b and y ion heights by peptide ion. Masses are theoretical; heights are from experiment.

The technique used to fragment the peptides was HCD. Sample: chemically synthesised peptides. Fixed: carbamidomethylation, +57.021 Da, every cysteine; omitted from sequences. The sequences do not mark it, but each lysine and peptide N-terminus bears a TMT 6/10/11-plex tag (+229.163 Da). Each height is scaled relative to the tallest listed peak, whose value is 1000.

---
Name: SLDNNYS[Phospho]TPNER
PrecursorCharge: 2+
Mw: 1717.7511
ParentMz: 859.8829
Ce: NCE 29
mz_values: [175.119, 304.162, 317.202, 430.286, 515.257, 545.313, 616.305, 659.356, 773.399, 936.462, 1174.453]
intensity_values: [550, 100, 300, 180, 610, 1000, 480, 170, 210, 150, 60]
ion: ["y1", "y2", "b1", "b2", "y4", "b3", "y5", "b4", "b5", "b6", "y9"]

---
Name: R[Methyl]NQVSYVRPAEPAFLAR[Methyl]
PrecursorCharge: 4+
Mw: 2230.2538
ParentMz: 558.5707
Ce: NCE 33
mz_values: [189.135, 200.647, 257.669, 260.172, 260.666, 321.698, 344.711, 371.232, 373.256, 414.748, 416.245, 448.596, 472.275, 493.277, 496.280, 515.290, 520.324, 545.814, 571.327, 591.361, 620.342, 620.862, 623.865, 658.037, 681.716, 688.414, 702.393, 745.909, 772.431, 795.444, 828.489, 856.476, 859.473, 916.494, 930.010, 985.547, 986.552]
intensity_values: [450, 50, 90, 60, 20, 80, 300, 50, 90, 120, 420, 20, 70, 70, 180, 1000, 240, 130, 290, 130, 360, 70, 70, 210, 150, 670, 210, 580, 60, 90, 30, 130, 70, 50, 180, 110, 110]
ion: ["y1", "b1^2", "b2^2", "y2", "y4^2", "b3^2", "y6^2", "b4^2", "y3", "b5^2", "b8^3", "b9^3", "b10^3", "y9^2", "b6^2", "b11^3", "y4", "b7^2", "y10^2", "y5", "b14^3", "y11^2", "b8^2", "b15^3", "b16^3", "y6", "y12^2", "y13^2", "b11^2", "y14^2", "b5", "b13^2", "y15^2", "y16^2", "b14^2", "y9", "b15^2"]

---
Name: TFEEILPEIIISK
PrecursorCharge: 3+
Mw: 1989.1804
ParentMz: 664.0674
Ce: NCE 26
mz_values: [376.276, 463.308, 514.831, 576.392, 689.476, 736.371, 802.560, 849.456, 962.540, 1028.655, 1188.635, 1301.719, 1414.803]
intensity_values: [462, 750, 288, 600, 300, 112, 62, 325, 1000, 175, 250, 137, 38]
ion: ["y1", "y2", "y7^2", "y3", "y4", "b4", "y5", "b5", "b6", "y7", "b8", "b9", "b10"]

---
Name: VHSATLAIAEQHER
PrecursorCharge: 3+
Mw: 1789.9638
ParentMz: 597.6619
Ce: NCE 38
mz_values: [175.119, 233.652, 277.168, 304.162, 312.687, 329.239, 363.211, 385.183, 419.753, 441.220, 441.725, 455.271, 466.298, 553.330, 569.279, 624.367, 698.322, 725.414, 769.359, 838.498, 882.443, 909.536, 953.480, 1066.564]
intensity_values: [415, 132, 321, 57, 377, 132, 924, 170, 302, 170, 57, 340, 264, 94, 283, 189, 434, 283, 1000, 113, 528, 189, 453, 94]
ion: ["y1", "b2^2", "b3^2", "y2", "b4^2", "b1", "b5^2", "y6^2", "b6^2", "y3", "y7^2", "b7^2", "b2", "b3", "y4", "b4", "y5", "b5", "y6", "b6", "y7", "b7", "y8", "y9"]

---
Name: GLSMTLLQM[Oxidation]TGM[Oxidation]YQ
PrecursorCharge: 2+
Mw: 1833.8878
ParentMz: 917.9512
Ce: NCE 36
mz_values: [147.076, 287.192, 310.140, 400.276, 457.175, 487.308, 514.197, 615.244, 618.348, 719.396, 832.480, 945.564, 1073.623, 1220.658, 1321.706, 1378.727]
intensity_values: [300, 60, 470, 140, 60, 200, 20, 30, 280, 760, 1000, 710, 430, 40, 20, 20]
ion: ["y1", "b1", "y2", "b2", "y3", "b3", "y4", "y5", "b4", "b5", "b6", "b7", "b8", "b9", "b10", "b11"]